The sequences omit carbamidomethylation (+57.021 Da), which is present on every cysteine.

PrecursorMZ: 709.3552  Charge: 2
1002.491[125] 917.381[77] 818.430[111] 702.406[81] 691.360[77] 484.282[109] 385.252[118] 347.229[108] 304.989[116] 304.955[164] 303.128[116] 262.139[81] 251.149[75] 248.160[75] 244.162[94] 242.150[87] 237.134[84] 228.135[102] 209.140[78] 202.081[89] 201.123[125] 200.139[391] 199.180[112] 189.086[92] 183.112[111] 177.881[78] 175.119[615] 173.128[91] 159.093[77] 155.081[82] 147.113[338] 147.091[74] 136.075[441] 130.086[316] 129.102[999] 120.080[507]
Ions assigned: y1-H2O (129.102), imm(F) (120.080), y1 (147.113), y1-NH3 (130.086), y9 (1002.491), b3 (303.128), y4 (484.282), y3 (347.229), b2 (189.086), y6 (702.406), y2 (248.160)
Peptide candidates:
#1 TSNLDNAFAHVTK [very strong]
Mods: none
Error: -2.7 ppm
Intensity explained: 45%
Source protein: Guanine nucleotide exchange factor subunit RIC1 (Ric1, Q69ZJ7)
Observed mass: 1416.696 Da

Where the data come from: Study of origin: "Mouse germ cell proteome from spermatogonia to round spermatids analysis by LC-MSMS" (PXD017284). Origin (species): Mus musculus. Protein digestion was performed with trypsin. Precursors were fragmented using HCD; instrument: Q Exactive HF.